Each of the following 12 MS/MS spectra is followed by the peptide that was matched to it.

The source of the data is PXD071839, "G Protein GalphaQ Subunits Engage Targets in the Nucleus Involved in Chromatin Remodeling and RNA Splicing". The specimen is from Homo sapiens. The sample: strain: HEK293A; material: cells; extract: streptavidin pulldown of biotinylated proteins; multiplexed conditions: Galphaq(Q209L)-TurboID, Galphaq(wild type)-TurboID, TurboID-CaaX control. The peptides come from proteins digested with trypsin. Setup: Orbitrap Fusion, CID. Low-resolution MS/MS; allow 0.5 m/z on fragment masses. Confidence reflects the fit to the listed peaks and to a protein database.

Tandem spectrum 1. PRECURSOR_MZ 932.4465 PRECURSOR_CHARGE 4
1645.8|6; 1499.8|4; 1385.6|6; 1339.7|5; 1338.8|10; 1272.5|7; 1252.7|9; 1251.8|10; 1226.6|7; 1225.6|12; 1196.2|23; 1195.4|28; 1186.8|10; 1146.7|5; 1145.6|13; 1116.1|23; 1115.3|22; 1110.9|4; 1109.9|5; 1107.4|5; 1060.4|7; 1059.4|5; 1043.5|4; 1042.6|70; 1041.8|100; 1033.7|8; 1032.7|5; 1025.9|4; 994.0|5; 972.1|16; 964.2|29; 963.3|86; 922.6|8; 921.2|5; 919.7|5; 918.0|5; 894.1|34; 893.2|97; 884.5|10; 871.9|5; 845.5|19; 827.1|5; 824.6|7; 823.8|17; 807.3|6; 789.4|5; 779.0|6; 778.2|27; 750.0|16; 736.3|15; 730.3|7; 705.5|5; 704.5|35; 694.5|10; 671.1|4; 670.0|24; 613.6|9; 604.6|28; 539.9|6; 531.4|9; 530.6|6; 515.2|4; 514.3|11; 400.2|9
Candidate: [+304.2071]-ILYLDSSEIC[+57.0215]FPTVPGC[+57.0215]PGAWDVDSENPQR, probability 0.99
Chemical formula: C158[13C]7H249N39[15N]2O53S2
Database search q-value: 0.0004
Peak identities:
  1041.8 y19++
  893.2 y16++
  1195.4 y21++
  670.0 b9++
  1115.3 y20++
  845.5 y7
  750.0 b10++
  972.1 b14++
  736.3 y13++
  1225.6 b8
  514.3 y4
  1338.8 b9
  1251.8 y22++
  694.5 b3
  531.4 b2
  613.6 b8++
  400.2 y3
  922.6 b5
  730.3 y6
  1226.6 b8 iso1
  1645.8 b11
  1032.7 y19-H2O++
  1339.7 b9 iso1
  789.4 b4-H2O
  1059.4 y9
  515.2 y4 iso1

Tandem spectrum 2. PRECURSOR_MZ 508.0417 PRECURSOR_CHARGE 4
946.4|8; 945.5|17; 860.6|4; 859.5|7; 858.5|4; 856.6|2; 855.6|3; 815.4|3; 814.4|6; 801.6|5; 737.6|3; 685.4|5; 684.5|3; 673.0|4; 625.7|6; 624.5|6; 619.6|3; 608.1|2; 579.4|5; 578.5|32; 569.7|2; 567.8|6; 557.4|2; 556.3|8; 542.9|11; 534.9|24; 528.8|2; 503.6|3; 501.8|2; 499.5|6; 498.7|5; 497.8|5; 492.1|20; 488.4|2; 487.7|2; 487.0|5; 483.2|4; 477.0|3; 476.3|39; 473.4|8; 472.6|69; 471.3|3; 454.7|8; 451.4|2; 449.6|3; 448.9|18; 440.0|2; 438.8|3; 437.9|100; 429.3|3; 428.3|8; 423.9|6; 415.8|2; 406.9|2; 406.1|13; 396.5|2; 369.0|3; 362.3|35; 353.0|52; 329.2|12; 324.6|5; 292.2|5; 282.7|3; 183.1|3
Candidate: [+304.2071]-K[+304.2071]HPLMEEQVGPR, probability 0.99
Chemical formula: C77[13C]14H151N21[15N]4O24S
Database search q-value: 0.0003
Peak identities:
  437.9 b2++
  578.5 y10++
  534.9 b8+++
  492.1 b7+++
  448.9 b6+++
  945.5 y8
  329.2 y3
  542.9 b4++
  556.3 y5
  428.3 y4
  946.4 y8 iso1
  814.4 y7
  801.6 b8++
  685.4 y6
  673.0 b6++
  429.3 y4 iso1
  815.4 y7 iso1
  557.4 y5 iso1

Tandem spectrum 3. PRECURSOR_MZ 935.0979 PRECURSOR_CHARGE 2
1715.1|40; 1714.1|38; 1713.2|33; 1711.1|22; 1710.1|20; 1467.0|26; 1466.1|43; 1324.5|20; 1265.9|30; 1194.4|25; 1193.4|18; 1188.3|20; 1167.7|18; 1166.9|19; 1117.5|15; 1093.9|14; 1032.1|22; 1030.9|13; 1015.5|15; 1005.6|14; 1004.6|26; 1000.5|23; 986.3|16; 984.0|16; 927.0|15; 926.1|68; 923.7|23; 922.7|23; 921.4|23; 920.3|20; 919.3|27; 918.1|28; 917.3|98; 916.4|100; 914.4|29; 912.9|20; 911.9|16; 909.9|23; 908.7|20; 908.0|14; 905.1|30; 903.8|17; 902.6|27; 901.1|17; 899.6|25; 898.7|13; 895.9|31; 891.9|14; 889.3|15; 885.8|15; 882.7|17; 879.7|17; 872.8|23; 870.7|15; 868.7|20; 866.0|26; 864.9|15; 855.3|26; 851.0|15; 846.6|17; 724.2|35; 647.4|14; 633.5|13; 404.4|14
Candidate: [+304.2071]-VSIVSK[+304.2071]PVLYR, probability 0.90
Chemical formula: C75[13C]14H151N17[15N]4O21
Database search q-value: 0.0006
Peak identities:
  926.1 prec-H2O++
  1466.1 y10
  1265.9 y8
  1467.0 y10 iso1
  1166.9 y7
  647.4 y5
  404.4 b1
  633.5 y8++

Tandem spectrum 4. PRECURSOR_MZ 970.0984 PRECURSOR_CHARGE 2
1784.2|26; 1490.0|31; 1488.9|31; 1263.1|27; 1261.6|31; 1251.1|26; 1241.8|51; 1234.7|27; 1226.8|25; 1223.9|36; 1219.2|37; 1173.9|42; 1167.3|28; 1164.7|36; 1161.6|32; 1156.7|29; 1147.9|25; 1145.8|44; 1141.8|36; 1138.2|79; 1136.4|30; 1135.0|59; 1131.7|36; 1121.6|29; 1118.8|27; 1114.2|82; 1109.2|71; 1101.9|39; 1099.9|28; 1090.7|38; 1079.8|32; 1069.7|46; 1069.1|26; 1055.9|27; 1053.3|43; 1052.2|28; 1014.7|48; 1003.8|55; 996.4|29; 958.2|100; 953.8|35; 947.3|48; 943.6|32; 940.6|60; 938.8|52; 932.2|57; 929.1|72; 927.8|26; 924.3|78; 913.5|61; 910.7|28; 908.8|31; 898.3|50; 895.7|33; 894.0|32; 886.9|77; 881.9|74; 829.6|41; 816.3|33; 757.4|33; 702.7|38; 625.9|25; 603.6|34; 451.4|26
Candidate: [+304.2071]-VAQILGINIFDK[+304.2071], probability 0.90
Chemical formula: C78[13C]14H153N17[15N]4O23
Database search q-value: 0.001
Peak identities:
  940.6 y5
  829.6 b5
  1223.9 y8
  603.6 b3
  1488.9 b11
  1490.0 b11 iso1
  451.4 y1
  1226.8 b9

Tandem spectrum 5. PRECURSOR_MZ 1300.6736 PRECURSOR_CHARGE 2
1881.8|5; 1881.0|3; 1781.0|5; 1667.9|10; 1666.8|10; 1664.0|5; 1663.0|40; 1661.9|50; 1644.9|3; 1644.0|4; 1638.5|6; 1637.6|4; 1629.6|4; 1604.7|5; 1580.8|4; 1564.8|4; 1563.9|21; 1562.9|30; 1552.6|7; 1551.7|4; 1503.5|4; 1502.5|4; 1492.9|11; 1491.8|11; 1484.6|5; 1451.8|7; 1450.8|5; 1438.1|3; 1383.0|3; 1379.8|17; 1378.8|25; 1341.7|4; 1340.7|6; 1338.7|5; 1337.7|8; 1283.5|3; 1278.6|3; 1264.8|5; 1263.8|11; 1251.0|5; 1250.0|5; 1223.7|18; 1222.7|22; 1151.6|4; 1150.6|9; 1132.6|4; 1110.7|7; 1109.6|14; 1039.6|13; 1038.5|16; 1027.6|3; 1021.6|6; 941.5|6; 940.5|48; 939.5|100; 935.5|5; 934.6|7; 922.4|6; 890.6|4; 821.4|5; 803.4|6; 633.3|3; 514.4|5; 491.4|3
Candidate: [+304.2071]-WTQTLSELDLAVPFC[+57.0215]VNFR, probability 0.99
Chemical formula: C113[13C]7H183N27[15N]2O33S
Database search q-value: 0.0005
Peak identities:
  939.5 y7
  1661.9 b12
  940.5 y7 iso1
  1663.0 b12 iso1
  1562.9 b11
  1378.8 b9
  1222.7 y10
  1563.9 b11 iso1
  1223.7 y10 iso1
  1379.8 b9 iso1
  1038.5 y8
  1109.6 y9
  1039.6 y8 iso1
  1491.8 b10
  1263.8 b8
  1492.9 b10 iso1
  1666.8 y14
  1667.9 y14 iso1
  1150.6 b7
  1337.7 y11
  934.6 b5
  1110.7 y9 iso1
  1021.6 b6
  803.4 b4-H2O
  922.4 y7-NH3
  821.4 b4
  1264.8 b8 iso1
  1450.8 y12
  1338.7 y11 iso1
  935.5 b5 iso1
  890.6 y15++
  1644.0 b12-H2O
  1151.6 b7 iso1
  1132.6 b7-H2O
  1881.0 y16
  491.4 b1

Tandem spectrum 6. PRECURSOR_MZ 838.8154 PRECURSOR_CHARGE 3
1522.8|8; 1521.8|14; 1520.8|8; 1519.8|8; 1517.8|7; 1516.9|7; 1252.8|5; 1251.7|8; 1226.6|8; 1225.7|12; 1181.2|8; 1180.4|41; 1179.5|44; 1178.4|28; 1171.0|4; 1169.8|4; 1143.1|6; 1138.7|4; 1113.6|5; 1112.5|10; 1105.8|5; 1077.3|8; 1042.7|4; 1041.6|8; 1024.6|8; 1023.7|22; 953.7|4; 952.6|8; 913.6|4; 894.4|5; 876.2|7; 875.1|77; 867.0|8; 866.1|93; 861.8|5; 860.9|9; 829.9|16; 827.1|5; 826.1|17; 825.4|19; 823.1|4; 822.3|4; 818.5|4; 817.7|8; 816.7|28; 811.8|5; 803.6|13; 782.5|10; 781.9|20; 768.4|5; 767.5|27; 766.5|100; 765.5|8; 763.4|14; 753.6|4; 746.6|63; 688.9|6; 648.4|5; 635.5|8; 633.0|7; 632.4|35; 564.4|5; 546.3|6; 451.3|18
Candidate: [+304.2071]-GPSLK[+304.2071]GDLDASVPSMK[+304.2071], probability 0.99
Chemical formula: C92[13C]21H191N21[15N]6O33S
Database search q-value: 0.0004
Peak identities:
  766.5 y4
  866.1 b12-H2O++
  875.1 b12++
  746.6 b9++
  632.4 b7++
  816.7 b11-H2O++
  767.5 y4 iso1
  1023.7 y7
  781.9 b10++
  825.4 b11++
  451.3 y1
  952.6 y6
  1251.7 y9
  1024.6 y7 iso1
  1077.3 y15++
  546.3 b3
  688.9 b8++
  1252.8 y9 iso1
  564.4 y2-H2O
  953.7 y6 iso1
  1138.7 y8

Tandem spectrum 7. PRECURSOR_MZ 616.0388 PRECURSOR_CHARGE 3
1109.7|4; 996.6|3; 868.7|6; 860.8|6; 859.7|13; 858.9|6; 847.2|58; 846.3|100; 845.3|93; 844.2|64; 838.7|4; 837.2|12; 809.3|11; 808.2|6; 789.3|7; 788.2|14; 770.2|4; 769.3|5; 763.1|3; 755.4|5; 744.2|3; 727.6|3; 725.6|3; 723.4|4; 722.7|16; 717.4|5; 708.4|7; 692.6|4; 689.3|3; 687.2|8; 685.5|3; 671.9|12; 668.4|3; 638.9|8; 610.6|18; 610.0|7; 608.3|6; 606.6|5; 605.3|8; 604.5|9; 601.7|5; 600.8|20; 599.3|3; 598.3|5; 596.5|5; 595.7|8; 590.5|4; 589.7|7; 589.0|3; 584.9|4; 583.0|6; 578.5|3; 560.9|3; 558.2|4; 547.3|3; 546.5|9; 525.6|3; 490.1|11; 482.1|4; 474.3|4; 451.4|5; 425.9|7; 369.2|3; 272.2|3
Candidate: [+304.2071]-K[+304.2071]LQLSGHAMPR, probability 0.90
Chemical formula: C69[13C]14H142N20[15N]4O20S
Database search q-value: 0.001
Peak identities:
  722.7 b8++
  788.2 b9++
  490.1 b3++ or y9-H2O++
  546.5 b4++ or y10-H2O++
  755.4 y7
  1109.7 y10
  474.3 y4
  996.6 y9
  272.2 y2
  668.4 y6

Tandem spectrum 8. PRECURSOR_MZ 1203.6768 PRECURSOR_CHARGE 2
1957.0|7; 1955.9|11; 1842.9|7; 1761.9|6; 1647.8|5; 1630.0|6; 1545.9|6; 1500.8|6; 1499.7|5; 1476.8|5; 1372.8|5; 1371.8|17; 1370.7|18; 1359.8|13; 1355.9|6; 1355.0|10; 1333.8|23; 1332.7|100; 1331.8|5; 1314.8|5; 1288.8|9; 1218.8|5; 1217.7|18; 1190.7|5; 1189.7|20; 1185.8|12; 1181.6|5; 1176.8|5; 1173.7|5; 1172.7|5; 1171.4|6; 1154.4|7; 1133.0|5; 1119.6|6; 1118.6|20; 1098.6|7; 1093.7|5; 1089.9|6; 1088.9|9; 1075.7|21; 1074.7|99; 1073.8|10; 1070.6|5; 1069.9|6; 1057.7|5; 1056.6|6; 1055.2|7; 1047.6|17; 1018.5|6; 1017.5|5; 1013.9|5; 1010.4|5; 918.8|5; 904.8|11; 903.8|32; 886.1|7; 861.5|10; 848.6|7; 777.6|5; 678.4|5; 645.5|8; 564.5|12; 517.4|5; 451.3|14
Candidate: [+304.2071]-VLQSEGEAVDPEANVIK[+304.2071], probability 0.99
Chemical formula: C93[13C]14H178N22[15N]4O35
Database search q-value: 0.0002
Peak identities:
  1332.7 b10
  1074.7 y7
  1333.8 b10 iso1
  1075.7 y7 iso1
  1189.7 y8
  1118.6 b8
  1217.7 b9
  1047.6 b7
  451.3 y1
  1359.8 y10
  564.5 y2
  1955.9 b16
  861.5 b5
  1288.8 y9
  848.6 y5
  1842.9 b15
  1957.0 b16 iso1
  1545.9 y12
  1630.0 b13
  1761.9 y14
  1119.6 b8 iso1
  1218.8 b9 iso1
  1190.7 y8 iso1
  1172.7 y8-NH3
  517.4 b2
  1314.8 b10-H2O
  777.6 y4

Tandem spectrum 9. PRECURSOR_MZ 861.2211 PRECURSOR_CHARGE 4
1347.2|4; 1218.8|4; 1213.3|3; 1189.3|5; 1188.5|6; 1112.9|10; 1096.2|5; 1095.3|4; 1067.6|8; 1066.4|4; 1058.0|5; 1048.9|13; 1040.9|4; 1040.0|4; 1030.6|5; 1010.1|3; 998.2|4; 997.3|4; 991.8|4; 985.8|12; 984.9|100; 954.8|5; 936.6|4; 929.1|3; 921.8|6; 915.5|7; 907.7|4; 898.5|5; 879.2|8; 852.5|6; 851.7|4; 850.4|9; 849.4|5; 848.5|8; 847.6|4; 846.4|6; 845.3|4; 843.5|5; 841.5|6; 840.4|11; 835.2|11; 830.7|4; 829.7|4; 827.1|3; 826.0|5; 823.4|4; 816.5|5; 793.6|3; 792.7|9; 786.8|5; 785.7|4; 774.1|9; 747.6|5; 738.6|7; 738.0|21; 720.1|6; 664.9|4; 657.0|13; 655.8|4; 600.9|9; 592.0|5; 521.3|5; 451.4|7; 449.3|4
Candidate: [+304.2071]-ESPPTVDSTQQPNPLPLRLPEMEPLVPR, probability 0.90
Chemical formula: C146[13C]7H250N38[15N]2O47S
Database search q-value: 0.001
Peak identities:
  984.9 y17++
  738.0 b11++
  1048.9 y18++
  657.0 y17+++
  1112.9 y19++
  774.1 y13++
  879.2 y15++
  1067.6 y9
  915.5 b6
  1030.6 b7
  816.5 b5
  521.3 b2
  1218.8 b9
  830.7 y14++

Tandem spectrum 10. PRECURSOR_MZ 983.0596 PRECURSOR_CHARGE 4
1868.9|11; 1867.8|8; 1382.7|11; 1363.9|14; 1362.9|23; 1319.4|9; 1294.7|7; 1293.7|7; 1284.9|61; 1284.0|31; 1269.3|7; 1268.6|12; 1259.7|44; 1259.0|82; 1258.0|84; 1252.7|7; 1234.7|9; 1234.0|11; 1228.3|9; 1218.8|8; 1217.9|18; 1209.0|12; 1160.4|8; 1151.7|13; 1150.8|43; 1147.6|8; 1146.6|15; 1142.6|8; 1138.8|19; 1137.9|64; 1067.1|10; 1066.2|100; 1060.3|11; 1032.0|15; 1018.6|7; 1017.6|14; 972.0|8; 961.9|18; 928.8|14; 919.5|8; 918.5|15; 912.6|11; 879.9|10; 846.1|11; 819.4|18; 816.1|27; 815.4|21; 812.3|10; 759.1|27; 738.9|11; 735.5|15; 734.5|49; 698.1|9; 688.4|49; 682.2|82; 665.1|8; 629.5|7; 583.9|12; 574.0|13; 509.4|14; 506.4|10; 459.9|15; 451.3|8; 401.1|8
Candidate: [+304.2071]-SNPSEVVEFTTC[+57.0215]PDK[+304.2071]PGIPVK[+304.2071]PSVK[+304.2071], probability 0.99
Chemical formula: C152[13C]28H294N34[15N]8O51S
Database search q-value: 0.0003
Peak identities:
  1066.2 b21+++
  682.2 y7++
  1137.9 y13++
  734.5 y4
  1150.8 b15++
  1284.0 b18++
  759.1 y13+++
  1362.9 y7
  1217.9 y14++
  819.4 b5
  1146.6 b8
  918.5 b6
  735.5 y4 iso1
  459.9 b6++
  928.8 y17+++
  509.4 b7++
  1017.6 b7
  1363.9 y7 iso1
  574.0 b8++
  1268.6 y15++
  583.9 y5++
  846.1 y15+++
  1382.7 b20++
  1868.9 b14 iso1
  879.9 y16+++
  812.3 y14+++
  506.4 b2
  698.1 b10++
  972.0 y18+++
  1867.8 b14
  1160.4 b24+++
  451.3 y1
  1147.6 b8 iso1
  919.5 b6 iso1
  1293.7 b9
  1294.7 b9 iso1
  1018.6 b7 iso1

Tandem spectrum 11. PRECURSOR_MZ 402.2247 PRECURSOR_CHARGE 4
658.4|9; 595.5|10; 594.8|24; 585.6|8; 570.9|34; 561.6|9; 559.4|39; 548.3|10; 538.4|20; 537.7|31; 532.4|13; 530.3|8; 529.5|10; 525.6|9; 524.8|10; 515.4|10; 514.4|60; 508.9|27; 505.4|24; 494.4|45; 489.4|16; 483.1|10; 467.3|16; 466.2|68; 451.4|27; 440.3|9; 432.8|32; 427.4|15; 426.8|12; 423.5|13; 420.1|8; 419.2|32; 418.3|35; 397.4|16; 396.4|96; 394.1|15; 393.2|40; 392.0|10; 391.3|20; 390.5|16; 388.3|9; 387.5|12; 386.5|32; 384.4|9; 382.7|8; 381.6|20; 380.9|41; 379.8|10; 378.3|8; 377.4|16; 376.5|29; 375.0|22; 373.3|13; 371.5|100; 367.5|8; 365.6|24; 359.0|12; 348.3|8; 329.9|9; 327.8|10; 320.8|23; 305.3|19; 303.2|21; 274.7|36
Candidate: [+304.2071]-LATHHYLYQR, probability 0.99
Chemical formula: C68[13C]7H113N19[15N]2O18
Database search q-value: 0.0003
Peak identities:
  371.5 y5++
  466.2 y3
  514.4 b6++
  559.4 y8++
  418.3 b1
  570.9 b7++
  432.8 b5++
  508.9 y7++
  594.8 y9++
  303.2 y2
  467.3 y3 iso1
  489.4 b2
  440.3 y6++
  585.6 y9-H2O++

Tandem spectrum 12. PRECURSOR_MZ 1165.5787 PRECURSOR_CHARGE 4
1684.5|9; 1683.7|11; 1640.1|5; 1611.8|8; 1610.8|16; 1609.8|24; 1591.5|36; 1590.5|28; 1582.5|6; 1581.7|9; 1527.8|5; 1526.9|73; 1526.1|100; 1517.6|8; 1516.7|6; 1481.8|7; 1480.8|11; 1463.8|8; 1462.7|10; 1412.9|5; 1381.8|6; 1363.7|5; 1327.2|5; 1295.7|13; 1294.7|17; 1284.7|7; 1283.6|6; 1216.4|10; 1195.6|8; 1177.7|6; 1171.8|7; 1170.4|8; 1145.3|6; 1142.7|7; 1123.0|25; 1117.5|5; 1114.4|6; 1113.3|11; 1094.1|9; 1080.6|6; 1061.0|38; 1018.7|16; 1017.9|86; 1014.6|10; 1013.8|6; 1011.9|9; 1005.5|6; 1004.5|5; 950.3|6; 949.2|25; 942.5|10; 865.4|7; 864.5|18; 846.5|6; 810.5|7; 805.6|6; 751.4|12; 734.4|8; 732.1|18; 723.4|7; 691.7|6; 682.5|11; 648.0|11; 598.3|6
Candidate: [+304.2071]-ADEMLSEDVSVEPEGDQGLESLQGK[+304.2071]DDYGFSGSQK[+304.2071], probability 0.90
Chemical formula: C180[13C]21H315N43[15N]6O74S
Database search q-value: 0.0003
Peak identities:
  1526.1 y23++
  1017.9 y23+++
  1061.0 y24+++
  1590.5 y24++
  949.2 y12++
  1123.0 y26+++
  1609.8 b12
  864.5 b5
  1294.7 b9
  1610.8 b12 iso1
  1295.7 b9 iso1
  751.4 b4
  1113.3 y15++
  1683.7 y26++
  1480.8 b11
  648.0 b9++
  1014.6 y7
  1462.7 b11-H2O
  942.5 y21+++
  1195.6 b8
  1463.8 b11-H2O iso1
  865.4 b5 iso1
  810.5 y5
  1481.8 b11 iso1
  1080.6 b7
  846.5 b5-H2O
  1412.9 y21++
  1363.7 b10-H2O
  1640.1 y25++